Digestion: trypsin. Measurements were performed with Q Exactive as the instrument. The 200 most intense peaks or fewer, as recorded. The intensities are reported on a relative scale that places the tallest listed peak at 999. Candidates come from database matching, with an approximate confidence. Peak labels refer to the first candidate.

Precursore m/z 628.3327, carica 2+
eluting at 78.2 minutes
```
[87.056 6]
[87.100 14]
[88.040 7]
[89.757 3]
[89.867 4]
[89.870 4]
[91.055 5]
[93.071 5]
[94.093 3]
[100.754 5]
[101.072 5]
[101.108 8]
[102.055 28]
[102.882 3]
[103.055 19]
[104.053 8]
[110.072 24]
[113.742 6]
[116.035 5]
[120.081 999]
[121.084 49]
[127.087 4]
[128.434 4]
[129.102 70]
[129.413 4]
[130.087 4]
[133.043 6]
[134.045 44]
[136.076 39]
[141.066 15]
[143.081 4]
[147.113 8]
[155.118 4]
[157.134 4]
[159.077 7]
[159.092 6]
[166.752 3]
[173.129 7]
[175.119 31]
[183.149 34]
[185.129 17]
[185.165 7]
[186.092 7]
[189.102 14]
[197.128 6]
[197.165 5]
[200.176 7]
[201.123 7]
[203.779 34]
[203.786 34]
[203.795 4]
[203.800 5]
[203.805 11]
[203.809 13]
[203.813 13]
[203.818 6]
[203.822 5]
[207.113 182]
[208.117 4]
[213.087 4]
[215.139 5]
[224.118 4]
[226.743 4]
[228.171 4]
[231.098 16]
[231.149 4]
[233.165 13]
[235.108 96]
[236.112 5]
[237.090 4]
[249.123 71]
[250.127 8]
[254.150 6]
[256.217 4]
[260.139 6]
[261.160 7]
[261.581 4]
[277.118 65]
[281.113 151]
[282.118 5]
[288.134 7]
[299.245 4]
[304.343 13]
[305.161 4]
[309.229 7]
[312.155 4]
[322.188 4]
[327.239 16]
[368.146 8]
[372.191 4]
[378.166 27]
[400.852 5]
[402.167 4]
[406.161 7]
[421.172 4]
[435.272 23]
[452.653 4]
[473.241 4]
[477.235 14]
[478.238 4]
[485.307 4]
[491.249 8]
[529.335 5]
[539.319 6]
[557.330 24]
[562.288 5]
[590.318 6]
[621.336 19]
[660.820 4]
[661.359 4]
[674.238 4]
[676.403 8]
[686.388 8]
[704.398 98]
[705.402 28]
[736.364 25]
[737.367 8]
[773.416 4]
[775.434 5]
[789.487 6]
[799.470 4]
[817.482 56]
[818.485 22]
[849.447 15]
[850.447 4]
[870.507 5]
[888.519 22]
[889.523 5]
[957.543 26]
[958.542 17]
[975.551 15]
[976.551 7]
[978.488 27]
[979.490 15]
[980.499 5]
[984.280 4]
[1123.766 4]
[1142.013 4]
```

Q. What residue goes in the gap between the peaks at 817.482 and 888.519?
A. Difference 71.037, in line with alanine (A) (residue mass 71.037).

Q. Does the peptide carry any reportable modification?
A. None to report.

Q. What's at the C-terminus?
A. D, that is, aspartate.

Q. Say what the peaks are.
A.
88.040	Imm-D
101.108	a(1)
102.055	Imm-E
116.035	y(1)-H2O
120.081	Imm-F
121.084	Imm-F iso1
134.045	y(1)
141.066	int. AS-H2O
157.134	int. IA-CO
159.077	int. AS
173.129	int. VT-CO
185.129	int. IA
200.176	a(2)
201.123	int. VT
207.113	int. SF-CO
208.117	int. SF-CO iso1
213.087	int. TE-H2O
228.171	b(2)
231.098	int. TE
233.165	int. FI-CO
235.108	int. SF
236.112	int. SF iso1
249.123	int. EF-CO
250.127	int. EF-CO iso1
261.160	int. FI
277.118	int. EF
281.113	y(2)
282.118	y(2) iso1
299.245	a(3)
309.229	b(3)-H2O
327.239	b(3)
368.146	y(3)
378.166	int. TEF
421.172	y(4)-H2O
477.235	int. VTEF
478.238	int. VTEF iso1
491.249	int. TEFI
529.335	a(5)
539.319	b(5)-H2O
557.330	b(5)
676.403	a(6)
686.388	b(6)-H2O
704.398	b(6)
705.402	b(6) iso1
789.487	a(7)
799.470	b(7)-H2O
817.482	b(7)
818.485	b(7) iso1
870.507	b(8)-H2O
888.519	b(8)
889.523	b(8) iso1
957.543	b(9)-H2O
958.542	b(9)-H2O iso1
975.551	b(9)
976.551	b(9) iso1

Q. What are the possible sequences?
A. KVVTEFIASFD - 0.99

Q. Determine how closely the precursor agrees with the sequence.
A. That is an error of +1.0 ppm, since the calculated m/z is 628.3321.

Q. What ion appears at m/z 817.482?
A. The signal at m/z 817.482 corresponds to b(7), namely the first 7 residues (KVVTEFI), charge 1+.

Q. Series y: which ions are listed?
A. y1, y2 and y3.

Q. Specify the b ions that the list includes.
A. b2, b3, b5, b6, b7, b8 and b9.